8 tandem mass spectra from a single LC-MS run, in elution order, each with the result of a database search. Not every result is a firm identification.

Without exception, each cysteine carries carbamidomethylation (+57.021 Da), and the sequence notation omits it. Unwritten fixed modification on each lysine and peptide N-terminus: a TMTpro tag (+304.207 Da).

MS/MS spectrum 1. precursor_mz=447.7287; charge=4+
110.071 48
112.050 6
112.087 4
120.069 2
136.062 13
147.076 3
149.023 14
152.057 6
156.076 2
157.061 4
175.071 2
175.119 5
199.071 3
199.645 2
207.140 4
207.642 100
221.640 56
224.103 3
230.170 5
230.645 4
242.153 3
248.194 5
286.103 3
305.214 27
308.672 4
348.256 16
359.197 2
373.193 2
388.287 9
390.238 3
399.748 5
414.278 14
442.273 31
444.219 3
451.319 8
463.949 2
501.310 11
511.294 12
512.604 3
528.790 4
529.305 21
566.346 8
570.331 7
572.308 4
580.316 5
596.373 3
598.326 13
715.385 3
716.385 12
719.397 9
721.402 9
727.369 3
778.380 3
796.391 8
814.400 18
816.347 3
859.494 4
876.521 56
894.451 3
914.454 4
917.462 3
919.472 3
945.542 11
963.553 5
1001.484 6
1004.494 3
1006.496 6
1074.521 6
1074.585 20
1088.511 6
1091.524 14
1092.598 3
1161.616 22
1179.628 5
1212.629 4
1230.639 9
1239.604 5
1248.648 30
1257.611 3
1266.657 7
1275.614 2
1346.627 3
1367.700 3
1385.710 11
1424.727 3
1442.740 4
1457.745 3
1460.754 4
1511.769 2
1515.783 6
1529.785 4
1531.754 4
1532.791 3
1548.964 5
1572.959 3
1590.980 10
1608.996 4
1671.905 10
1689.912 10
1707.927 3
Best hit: HSSES[Phospho]PGRDK 0.98
Precursor error: -0.2 ppm | Backbone bonds with an ion: 8 of 9 | Order not shown by the fragments: G7-R8
Matched peaks:
451.319 y(1)
566.346 y(2)
390.238 y(4)++
876.521 y(5)
1346.627 y(9)
442.273 b(1)
221.640 b(1)++
529.305 b(2)
308.672 b(3)++
373.193 b(4)++
859.494 y(5)-NH3
945.542 y(6)-H3PO4
1074.585 y(7)-H3PO4
1161.616 y(8)-H3PO4
1248.648 y(9)-H3PO4
511.294 b(2)-H2O
598.326 b(3)-H2O
727.369 b(4)-H2O
814.400 b(5)-H3PO4
1239.604 b(9)-H3PO4
414.278 a(1)
501.310 a(2)
894.451 p++
147.076 SS-CO internal
157.061 SS-H2O internal
175.071 SS internal
110.071 imm H
112.087 imm R-NH3
305.214 tag ion

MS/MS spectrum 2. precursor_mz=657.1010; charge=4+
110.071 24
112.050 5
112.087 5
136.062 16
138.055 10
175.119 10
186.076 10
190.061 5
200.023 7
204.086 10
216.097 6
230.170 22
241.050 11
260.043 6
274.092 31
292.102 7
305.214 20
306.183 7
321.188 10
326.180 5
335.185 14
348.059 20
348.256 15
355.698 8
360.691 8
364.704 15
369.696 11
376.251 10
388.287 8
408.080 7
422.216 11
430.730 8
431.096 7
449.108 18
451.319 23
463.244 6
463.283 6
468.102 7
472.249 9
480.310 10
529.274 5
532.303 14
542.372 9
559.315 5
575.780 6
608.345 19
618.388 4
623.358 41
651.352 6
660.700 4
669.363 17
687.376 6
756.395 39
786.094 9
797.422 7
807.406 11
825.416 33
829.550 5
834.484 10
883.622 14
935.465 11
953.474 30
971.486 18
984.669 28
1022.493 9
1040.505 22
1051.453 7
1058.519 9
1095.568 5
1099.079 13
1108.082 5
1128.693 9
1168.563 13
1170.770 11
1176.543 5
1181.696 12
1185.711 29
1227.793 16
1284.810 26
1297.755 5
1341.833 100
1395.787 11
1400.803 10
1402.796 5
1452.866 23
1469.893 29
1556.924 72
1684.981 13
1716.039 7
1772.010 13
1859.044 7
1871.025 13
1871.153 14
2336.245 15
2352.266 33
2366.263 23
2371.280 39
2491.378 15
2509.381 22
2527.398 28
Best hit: ASS[Phospho]HSSQSQGGGSVTKK 0.70; else ASSHS[Phospho]SQSQGGGSVTKK 0.20; else ASSHSS[Phospho]QSQGGGSVTKK 0.05
The site of the modification is ambiguous.
Matched peaks for the leading candidate:
451.319 y(1)
883.622 y(2)
984.669 y(3)
542.372 y(4)++
1170.770 y(5)
1227.793 y(6)
1284.810 y(7)
1341.833 y(8)
1469.893 y(9)
1556.924 y(10)
1684.981 y(11)
1772.010 y(12)
1859.044 y(13)
376.251 b(1)
463.283 b(2)
1452.866 y(9)-NH3
834.484 y(11)-NH3++
532.303 b(3)-H3PO4
669.363 b(4)-H3PO4
335.185 b(4)-H3PO4++
756.395 b(5)-H3PO4
422.216 b(6)-H3PO4++
971.486 b(7)-H3PO4
1051.453 b(7)-H2O
1058.519 b(8)-H3PO4
348.256 a(1)
110.071 imm H
305.214 tag ion

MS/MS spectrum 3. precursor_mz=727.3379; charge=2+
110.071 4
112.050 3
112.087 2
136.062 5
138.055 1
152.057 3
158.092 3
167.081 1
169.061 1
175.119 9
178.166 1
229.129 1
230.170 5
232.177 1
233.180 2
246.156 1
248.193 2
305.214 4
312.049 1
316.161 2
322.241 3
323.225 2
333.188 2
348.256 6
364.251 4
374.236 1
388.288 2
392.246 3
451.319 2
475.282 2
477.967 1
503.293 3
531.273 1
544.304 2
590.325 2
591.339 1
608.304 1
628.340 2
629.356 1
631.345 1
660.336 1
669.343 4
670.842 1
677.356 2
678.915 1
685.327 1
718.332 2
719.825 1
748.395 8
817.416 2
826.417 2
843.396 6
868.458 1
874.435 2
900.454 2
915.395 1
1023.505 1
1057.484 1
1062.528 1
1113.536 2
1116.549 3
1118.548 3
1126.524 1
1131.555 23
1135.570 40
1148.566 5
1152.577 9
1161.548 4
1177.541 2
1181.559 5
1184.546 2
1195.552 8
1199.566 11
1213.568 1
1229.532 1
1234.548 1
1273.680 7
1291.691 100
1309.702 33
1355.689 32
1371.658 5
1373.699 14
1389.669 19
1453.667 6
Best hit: SM[Oxidation]S[Phospho]ASSGLSAR 0.90
Precursor error: +0.5 ppm | Backbone bonds with an ion: 9 of 10 | Order not shown by the fragments: G7-L8
Matched peaks:
175.119 y(1)
246.156 y(2)
333.188 y(3)
503.293 y(5)
590.325 y(6)
677.356 y(7)
748.395 y(8)
915.395 y(9)
392.246 b(1)
158.092 y(1)-NH3
229.129 y(2)-NH3
316.161 y(3)-NH3
660.336 y(7)-NH3
817.416 y(9)-H3PO4
475.282 b(2)-CH4SO
608.304 b(3)-H3PO4
1023.505 b(8)-H3PO4
1057.484 b(8)-CH4SO
364.251 a(1)
718.332 p-H2O++
1453.667 p
112.087 imm R-NH3
305.214 tag ion

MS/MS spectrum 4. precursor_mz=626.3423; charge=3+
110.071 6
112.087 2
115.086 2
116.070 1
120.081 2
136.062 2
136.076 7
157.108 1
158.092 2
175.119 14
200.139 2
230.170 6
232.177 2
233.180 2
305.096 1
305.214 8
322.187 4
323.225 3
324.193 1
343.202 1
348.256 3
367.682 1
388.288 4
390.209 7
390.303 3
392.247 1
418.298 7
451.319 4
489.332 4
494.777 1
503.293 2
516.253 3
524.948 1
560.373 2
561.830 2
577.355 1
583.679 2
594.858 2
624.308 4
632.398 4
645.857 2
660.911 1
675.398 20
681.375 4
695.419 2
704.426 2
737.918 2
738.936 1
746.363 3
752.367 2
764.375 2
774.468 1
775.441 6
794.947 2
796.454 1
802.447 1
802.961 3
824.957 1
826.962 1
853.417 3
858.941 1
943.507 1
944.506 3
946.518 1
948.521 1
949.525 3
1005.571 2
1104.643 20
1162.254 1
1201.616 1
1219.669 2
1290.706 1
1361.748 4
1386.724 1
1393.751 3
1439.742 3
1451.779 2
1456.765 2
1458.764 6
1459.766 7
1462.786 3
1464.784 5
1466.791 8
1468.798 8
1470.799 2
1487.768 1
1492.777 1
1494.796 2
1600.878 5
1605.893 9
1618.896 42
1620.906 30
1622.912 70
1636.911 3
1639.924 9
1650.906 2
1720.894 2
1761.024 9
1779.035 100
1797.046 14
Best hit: LAADVGKGS[Phospho]SQR 0.98
Precursor error: -0.7 ppm | Backbone bonds with an ion: 9 of 11 | Order not shown by the fragments: G6-K7, S10-Q11
Matched peaks:
175.119 y(1)
390.209 y(3)
418.298 b(1)
489.332 b(2)
560.373 b(3)
675.398 b(4)
774.468 b(5)
632.398 b(7)++
660.911 b(8)++
157.108 y(1)-H2O
158.092 y(1)-NH3
516.253 y(5)-H3PO4
1005.571 y(7)-H3PO4
503.293 y(7)-H3PO4++
1104.643 y(8)-H3PO4
1219.669 y(9)-H3PO4
1290.706 y(10)-H3PO4
645.857 y(10)-H3PO4++
1361.748 y(11)-H3PO4
681.375 y(11)-H3PO4++
695.419 b(9)-H3PO4++
738.936 b(10)-H3PO4++
802.961 b(11)-H3PO4++
390.303 a(1)
112.087 imm R-NH3
305.214 tag ion

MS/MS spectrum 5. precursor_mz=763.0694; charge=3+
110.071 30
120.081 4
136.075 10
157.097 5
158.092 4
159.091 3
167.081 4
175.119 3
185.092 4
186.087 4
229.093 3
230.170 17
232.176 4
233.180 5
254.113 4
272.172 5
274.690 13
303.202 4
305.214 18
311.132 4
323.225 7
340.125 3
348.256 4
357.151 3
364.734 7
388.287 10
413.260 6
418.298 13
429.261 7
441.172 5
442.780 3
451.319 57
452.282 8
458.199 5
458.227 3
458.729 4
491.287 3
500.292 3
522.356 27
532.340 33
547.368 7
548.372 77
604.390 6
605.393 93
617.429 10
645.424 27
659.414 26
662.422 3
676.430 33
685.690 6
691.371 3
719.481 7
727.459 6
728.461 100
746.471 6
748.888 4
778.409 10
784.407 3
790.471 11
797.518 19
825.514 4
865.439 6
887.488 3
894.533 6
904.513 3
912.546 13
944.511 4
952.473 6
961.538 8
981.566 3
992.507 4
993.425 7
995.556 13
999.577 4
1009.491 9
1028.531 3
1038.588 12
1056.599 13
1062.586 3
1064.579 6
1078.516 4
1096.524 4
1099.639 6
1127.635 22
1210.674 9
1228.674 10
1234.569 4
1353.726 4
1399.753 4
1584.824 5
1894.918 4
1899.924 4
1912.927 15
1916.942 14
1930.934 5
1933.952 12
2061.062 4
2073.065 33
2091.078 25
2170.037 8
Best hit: LNIT[Phospho]PSSGATGNNAGPK 0.98
Precursor error: -0.1 ppm | Backbone bonds with an ion: 11 of 16 | Order not shown by the fragments: T4-A9
Matched peaks:
451.319 y(1)
548.372 y(2)
274.690 y(2)++
605.393 y(3)
303.202 y(3)++
676.430 y(4)
790.471 y(5)
904.513 y(6)
961.538 y(7)
1062.586 y(8)
418.298 b(1)
532.340 b(2)
645.424 b(3)
887.488 y(6)-NH3
944.511 y(7)-NH3
728.461 b(4)-H3PO4
825.514 b(5)-H3PO4
912.546 b(6)-H3PO4
992.507 b(6)-H2O
999.577 b(7)-H3PO4
1056.599 b(8)-H3PO4
1127.635 b(9)-H3PO4
1228.674 b(10)-H3PO4
1399.753 b(12)-H3PO4
1584.824 b(14)-H3PO4
617.429 a(3)
157.097 PS-CO internal
158.092 NA-CO internal
167.081 PS-H2O internal
185.092 PS internal
186.087 NA internal
229.093 NN internal
357.151 GNNA internal
305.214 tag ion

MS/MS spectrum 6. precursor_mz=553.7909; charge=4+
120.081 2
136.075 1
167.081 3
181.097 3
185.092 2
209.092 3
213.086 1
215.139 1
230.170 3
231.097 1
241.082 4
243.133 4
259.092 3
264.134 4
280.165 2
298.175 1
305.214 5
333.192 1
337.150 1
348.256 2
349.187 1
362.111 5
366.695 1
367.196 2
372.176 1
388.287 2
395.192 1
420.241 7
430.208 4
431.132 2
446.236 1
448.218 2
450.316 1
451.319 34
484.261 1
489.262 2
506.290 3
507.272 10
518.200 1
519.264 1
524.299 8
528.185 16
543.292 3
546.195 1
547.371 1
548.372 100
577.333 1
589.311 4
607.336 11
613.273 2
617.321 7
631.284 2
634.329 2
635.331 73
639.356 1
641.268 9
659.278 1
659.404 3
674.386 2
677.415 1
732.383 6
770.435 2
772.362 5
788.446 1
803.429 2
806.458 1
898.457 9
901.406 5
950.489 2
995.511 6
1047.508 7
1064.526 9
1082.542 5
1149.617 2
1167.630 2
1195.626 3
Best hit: DSQPPS[Phospho]PSLLEEPK 0.95; else DSQPPSPS[Phospho]LLEEPK 0.05
The site of the modification is ambiguous.
Precursor error: +1.1 ppm | Backbone bonds with an ion: 8 of 13 | Order not shown by the fragments: P5-L10
Matched peaks for the leading candidate:
451.319 y(1)
548.372 y(2)
677.415 y(3)
806.458 y(4)
420.241 b(1)
507.272 b(2)
635.331 b(3)
732.383 b(4)
659.404 y(3)-H2O
788.446 y(4)-H2O
489.262 b(2)-H2O
617.321 b(3)-H2O
898.457 b(6)-H3PO4
995.511 b(7)-H3PO4
1082.542 b(8)-H3PO4
1195.626 b(9)-H3PO4
607.336 a(3)
167.081 PS-H2O internal
185.092 PS internal
215.139 LE-CO internal
231.097 EE-CO internal
241.082 EE-H2O internal
243.133 LE internal
259.092 EE internal
280.165 PSL-H2O internal
298.175 PSL internal
362.111 PPS[Phospho] internal
372.176 LEE internal
546.195 PPS[Phospho]PS internal
659.278 PPS[Phospho]PSL internal
305.214 tag ion

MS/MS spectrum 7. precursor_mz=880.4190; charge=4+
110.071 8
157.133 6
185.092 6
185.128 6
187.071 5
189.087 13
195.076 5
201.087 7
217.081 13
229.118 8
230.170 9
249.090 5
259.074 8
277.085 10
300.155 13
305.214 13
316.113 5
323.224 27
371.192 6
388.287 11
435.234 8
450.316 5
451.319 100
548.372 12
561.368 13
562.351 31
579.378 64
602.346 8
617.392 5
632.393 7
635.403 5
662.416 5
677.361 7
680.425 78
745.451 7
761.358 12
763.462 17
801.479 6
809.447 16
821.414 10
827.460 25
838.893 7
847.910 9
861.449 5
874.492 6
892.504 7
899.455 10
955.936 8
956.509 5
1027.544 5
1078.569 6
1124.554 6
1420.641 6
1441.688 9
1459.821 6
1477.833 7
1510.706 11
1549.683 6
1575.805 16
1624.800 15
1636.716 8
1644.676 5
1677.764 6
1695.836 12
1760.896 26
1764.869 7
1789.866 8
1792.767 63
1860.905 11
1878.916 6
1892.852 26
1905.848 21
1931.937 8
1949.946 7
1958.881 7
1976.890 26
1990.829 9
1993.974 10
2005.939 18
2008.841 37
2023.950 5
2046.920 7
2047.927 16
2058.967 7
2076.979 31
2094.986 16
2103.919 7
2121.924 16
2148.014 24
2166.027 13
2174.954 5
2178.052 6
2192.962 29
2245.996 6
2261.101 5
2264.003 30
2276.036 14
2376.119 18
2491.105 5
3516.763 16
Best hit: SEPSS[Phospho]PDHGSSAIEQDLAALDAEM[Oxidation]TQK 0.65; else SEPS[Phospho]SPDHGSSAIEQDLAALDAEM[Oxidation]TQK 0.20; else something unlisted 0.15
The site of the modification is ambiguous.
Matched peaks for the leading candidate:
451.319 y(1)
579.378 y(2)
680.425 y(3)
827.460 y(4)
956.509 y(5)
1027.544 y(6)
1636.716 b(13)
2008.841 b(16)
2121.924 b(17)
2192.962 b(18)
2264.003 b(19)
561.368 y(2)-H2O
562.351 y(2)-NH3
662.416 y(3)-H2O
763.462 y(4)-CH4SO
809.447 y(4)-H2O
892.504 y(5)-CH4SO
1078.569 y(7)-CH4SO
1124.554 y(7)-H2O
1990.829 b(16)-H2O
955.936 b(16)-H3PO4++
2023.950 b(17)-H3PO4
2103.919 b(17)-H2O
2094.986 b(18)-H3PO4
2174.954 b(18)-H2O
2166.027 b(19)-H3PO4
2245.996 b(19)-H2O
300.155 DLA internal
316.113 DAE internal
371.192 IEQ internal
110.071 imm H
305.214 tag ion

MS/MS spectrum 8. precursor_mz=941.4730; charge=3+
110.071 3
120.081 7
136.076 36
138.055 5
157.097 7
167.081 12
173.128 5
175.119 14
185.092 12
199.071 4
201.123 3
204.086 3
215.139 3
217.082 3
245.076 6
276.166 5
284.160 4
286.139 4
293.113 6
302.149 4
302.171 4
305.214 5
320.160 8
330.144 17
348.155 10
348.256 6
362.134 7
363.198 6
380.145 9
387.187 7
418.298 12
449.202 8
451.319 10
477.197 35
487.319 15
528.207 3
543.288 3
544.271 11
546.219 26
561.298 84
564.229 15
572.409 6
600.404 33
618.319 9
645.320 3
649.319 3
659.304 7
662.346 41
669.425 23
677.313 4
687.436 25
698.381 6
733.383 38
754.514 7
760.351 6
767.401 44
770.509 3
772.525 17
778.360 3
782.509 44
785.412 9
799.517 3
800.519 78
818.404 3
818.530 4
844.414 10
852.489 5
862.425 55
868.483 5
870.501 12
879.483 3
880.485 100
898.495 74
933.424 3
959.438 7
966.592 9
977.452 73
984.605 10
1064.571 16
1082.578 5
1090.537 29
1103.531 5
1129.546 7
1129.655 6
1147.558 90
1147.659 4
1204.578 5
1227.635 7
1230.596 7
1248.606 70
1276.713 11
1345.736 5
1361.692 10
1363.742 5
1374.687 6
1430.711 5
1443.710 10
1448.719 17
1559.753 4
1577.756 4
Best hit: LS[Phospho]ISLPSYESLTGLDEATPTSTR 0.99
Precursor error: +0.5 ppm | Backbone bonds with an ion: 19 of 22 | Order not shown by the fragments: S2-I3, P6-S7, P19-T20
Matched peaks:
175.119 y(1)
276.166 y(2)
363.198 y(3)
561.298 y(5)
662.346 y(6)
733.383 y(7)
862.425 y(8)
977.452 y(9)
1090.537 y(10)
1147.558 y(11)
1248.606 y(12)
1361.692 y(13)
1448.719 y(14)
1577.756 y(15)
418.298 b(1)
698.381 b(3)
785.412 b(4)
898.495 b(5)
1082.578 b(7)
1374.687 b(9)
543.288 y(5)-H2O
544.271 y(5)-NH3
645.320 y(6)-NH3
844.414 y(8)-H2O
959.438 y(9)-H2O
1129.546 y(11)-H2O
1230.596 y(12)-H2O
1430.711 y(14)-H2O
1559.753 y(15)-H2O
487.319 b(2)-H3PO4
600.404 b(3)-H3PO4
687.436 b(4)-H3PO4
767.401 b(4)-H2O
800.519 b(5)-H3PO4
880.485 b(5)-H2O
984.605 b(7)-H3PO4
1064.571 b(7)-H2O
1147.659 b(8)-H3PO4
1227.635 b(8)-H2O
1276.713 b(9)-H3PO4
1363.742 b(10)-H3PO4
1443.710 b(10)-H2O
870.501 a(5)
157.097 PS-CO internal
167.081 PS-H2O internal
173.128 IS-CO internal
185.092 PS internal
199.071 ES-H2O internal
201.123 IS internal
215.139 LT internal
217.082 ES internal
245.076 DE internal
284.160 SLT-H2O internal
286.139 GLD internal
293.113 YE internal
302.171 SLT internal
330.144 PSY-H2O internal
348.155 PSY internal
362.134 SYE-H2O internal
380.145 SYE internal
387.187 TGLD internal
477.197 PSYE internal
564.229 PSYES internal
677.313 PSYESL internal
136.076 imm Y
305.214 tag ion

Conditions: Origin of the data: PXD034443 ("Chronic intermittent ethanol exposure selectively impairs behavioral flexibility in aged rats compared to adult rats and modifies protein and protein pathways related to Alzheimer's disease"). Species sampled: Rattus norvegicus. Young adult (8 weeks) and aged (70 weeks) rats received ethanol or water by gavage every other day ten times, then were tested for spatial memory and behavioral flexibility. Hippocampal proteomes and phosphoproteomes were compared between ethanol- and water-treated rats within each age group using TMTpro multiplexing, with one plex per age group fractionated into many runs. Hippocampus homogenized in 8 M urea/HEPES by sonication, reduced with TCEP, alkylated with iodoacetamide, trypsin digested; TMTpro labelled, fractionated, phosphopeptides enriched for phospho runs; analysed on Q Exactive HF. Recorded for this sample: material: hippocampus; time: aged (70 weeks old at start); extract: phosphopeptide enrichment; tmt mix: ethanol gavage and water gavage rats; fraction: 4. Proteins were proteolysed with trypsin. Analysis was carried out on Q Exactive HF.